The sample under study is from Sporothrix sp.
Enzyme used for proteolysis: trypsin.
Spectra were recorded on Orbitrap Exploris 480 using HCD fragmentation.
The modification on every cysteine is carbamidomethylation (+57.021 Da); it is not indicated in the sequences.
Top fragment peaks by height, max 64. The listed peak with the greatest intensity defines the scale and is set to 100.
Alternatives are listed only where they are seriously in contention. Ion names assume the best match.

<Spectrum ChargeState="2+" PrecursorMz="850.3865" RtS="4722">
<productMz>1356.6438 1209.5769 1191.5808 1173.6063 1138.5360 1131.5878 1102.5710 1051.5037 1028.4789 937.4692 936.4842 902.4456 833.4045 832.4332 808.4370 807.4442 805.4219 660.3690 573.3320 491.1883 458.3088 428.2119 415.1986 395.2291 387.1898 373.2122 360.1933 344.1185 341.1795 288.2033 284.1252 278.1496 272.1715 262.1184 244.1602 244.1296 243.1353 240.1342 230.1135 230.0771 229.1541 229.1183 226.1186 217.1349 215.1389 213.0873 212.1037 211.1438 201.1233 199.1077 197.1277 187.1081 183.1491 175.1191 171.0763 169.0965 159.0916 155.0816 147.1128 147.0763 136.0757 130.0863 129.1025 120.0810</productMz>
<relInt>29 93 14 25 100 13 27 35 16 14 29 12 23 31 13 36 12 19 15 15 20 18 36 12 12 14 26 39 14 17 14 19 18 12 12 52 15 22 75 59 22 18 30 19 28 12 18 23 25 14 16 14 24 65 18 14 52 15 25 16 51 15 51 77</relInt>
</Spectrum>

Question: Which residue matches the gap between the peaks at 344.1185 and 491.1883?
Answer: The gap amounts to 147.0698; the matching residue is phenylalanine (F) at residue mass 147.0684.

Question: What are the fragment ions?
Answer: 120.0810 [imm. F], 175.1191 [y1], 230.0771 [b2], 288.2033 [y2], 344.1185 [b3], 458.3088 [y4], 491.1883 [b4], 573.3320 [y5], 660.3690 [y6], 807.4442 [y7], 936.4842 [y8], 1051.5037 [y9], 1138.5360 [y10], 1209.5769 [y11], 1356.6438 [y12]

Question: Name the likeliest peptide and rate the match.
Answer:
- DNNFASDEFSDAVLR - very strong

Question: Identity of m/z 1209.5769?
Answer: That's y11 at m/z 1209.5769, in other words the last 11 residues (ASDEFSDAVLR), charge 1+.